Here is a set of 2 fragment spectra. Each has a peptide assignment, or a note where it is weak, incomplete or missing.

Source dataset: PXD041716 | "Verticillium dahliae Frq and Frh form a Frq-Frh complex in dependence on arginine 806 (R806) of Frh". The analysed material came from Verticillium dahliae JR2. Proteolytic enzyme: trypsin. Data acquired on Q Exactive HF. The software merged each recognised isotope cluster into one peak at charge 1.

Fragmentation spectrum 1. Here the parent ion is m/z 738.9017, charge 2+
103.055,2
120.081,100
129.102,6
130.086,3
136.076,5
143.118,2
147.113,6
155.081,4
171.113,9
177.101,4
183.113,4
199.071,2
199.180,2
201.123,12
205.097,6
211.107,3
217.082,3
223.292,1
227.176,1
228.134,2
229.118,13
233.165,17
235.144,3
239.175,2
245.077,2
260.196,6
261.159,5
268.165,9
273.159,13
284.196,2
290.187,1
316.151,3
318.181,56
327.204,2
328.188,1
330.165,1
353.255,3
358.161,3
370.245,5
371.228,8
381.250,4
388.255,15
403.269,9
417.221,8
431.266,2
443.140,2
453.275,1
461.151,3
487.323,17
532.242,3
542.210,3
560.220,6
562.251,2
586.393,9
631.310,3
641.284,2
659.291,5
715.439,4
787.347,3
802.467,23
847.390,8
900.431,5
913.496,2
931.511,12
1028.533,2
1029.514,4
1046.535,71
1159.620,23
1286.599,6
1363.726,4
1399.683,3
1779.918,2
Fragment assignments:
- 147.113: y1
- 260.196: y2
- 388.255: y3
- 487.323: y4
- 586.393: y5
- 715.439: y6
- 802.467: y7
- 931.511: y8
- 1046.535: y9
- 1159.620: y10
- 171.113: b2
- 318.181: b3
- 431.266: b4
- 129.102: y1-H2O
- 130.086: y1-NH3
- 370.245: y3-H2O
- 371.228: y3-NH3
- 913.496: y8-H2O
- 1028.533: y9-H2O
- 1029.514: y9-NH3
- 143.118: a2
- 290.187: a3
- 403.269: a4
- 177.101: internal GF-CO
- 199.071: internal ES-H2O
- 201.123: internal LN[Deamidated]-CO
- 205.097: internal GF
- 217.082: internal ES
- 228.134: internal VQ
- 229.118: internal LN[Deamidated]
- 233.165: internal FL-CO
- 245.077: internal N[Deamidated]E
- 261.159: internal FL
- 316.151: internal SEV
- 327.204: internal VVQ
- 328.188: internal EVV
- 358.161: internal LN[Deamidated]E
- 461.151: internal N[Deamidated]ESE
- 120.081: immonium F
Rank 1: LGFLN[Deamidated]ESEVVQLK, 0.99
Share of listed intensity explained: 79% | Residues whose order the peaks leave open: L1-G2

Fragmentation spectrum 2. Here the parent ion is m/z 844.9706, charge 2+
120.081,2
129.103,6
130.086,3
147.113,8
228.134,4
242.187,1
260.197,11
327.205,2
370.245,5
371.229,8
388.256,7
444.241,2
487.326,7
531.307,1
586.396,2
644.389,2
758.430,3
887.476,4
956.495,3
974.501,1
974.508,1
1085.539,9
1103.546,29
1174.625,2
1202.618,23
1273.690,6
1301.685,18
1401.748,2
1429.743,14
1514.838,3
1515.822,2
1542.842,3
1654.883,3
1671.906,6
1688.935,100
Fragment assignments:
- 147.113: y1
- 260.197: y2
- 388.256: y3
- 487.326: y4
- 586.396: y5
- 531.307: b4
- 644.389: b5
- 758.430: b6
- 887.476: b7
- 444.241: b7 2+
- 974.508: b8
- 1103.546: b9
- 1202.618: b10
- 1301.685: b11
- 1429.743: b12
- 1542.842: b13
- 129.103: y1-H2O
- 130.086: y1-NH3
- 242.187: y2-H2O
- 370.245: y3-H2O
- 371.229: y3-NH3
- 956.495: b8-H2O
- 1085.539: b9-H2O
- 1174.625: a10
- 1273.690: a11
- 1401.748: a12
- 1514.838: a13
- 1688.935: parent
- 228.134: internal LN
- 327.205: internal VVQ
- 120.081: immonium F
Rank 1: [Carbamidomethyl]-RLGFLNESEVVQLK, 0.45